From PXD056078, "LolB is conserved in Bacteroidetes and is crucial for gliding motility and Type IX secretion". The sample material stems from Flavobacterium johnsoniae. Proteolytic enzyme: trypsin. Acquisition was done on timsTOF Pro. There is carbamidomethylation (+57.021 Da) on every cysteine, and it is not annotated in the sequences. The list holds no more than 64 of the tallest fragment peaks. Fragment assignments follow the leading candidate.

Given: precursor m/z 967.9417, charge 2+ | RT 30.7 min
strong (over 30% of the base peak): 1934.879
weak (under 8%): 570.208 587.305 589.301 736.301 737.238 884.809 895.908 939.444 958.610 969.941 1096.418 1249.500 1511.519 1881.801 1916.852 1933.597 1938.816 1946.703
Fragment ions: y5 587.305; b5 570.208; b11 1249.500; precursor 1934.879
Putative peptide: THEN(+0.98)SANYSPFVPVDEK - 45% or THENSAN(+0.98)YSPFVPVDEK - 5%
The peaks do not settle the modification site.
Neutral mass: 1933.869 Da